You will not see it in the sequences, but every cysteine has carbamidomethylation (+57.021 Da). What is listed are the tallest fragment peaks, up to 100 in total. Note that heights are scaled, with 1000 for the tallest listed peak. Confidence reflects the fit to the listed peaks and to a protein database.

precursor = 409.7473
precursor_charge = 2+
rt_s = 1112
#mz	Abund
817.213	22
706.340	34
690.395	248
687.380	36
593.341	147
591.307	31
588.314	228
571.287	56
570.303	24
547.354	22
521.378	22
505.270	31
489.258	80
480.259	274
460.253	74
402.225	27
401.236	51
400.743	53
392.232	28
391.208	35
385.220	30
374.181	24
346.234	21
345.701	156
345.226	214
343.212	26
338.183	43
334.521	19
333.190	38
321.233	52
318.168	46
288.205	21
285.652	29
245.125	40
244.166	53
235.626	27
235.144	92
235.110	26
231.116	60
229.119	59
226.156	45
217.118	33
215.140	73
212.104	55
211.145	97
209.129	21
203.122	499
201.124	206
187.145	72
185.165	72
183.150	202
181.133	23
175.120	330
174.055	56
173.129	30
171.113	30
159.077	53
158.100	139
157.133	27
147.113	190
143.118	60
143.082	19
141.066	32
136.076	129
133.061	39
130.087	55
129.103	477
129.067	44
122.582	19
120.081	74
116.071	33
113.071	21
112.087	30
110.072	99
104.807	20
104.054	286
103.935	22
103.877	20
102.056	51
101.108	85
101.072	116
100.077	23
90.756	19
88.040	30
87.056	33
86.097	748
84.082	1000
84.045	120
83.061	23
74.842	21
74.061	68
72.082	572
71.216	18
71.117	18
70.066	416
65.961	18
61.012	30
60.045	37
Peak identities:
175.12,y1
333.19,y3
480.26,y4
593.34,y5
690.40,y6
345.70,y6^2+
226.16,b2
209.13,b2-NH3
321.23,b3-H2O
235.14,b4-NH3^2+
101.11,a1
400.74,precursor-H2O^2+
401.24,precursor-NH3^2+
70.07,imm(P)
74.06,imm(T)
84.08,imm(K-NH3)
86.10,imm(L/I)
112.09,imm(R-NH3)
120.08,imm(F)
Hits:
- KPIFTGR, 98%
PTMs: none; Molecular formula: C38H63N11O9; Error: -1.2 ppm; Explained intensity: 40%; Bonds covered: 5 of 6; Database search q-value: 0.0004; Species: Gibberella zeae; Residues the ladder does not order: T5-G6

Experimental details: The sample was prepared from Fusarium graminearum. Sample conditions: extract: stress granule-enriched fraction. The digestion used trypsin. Source instrument: Q Exactive.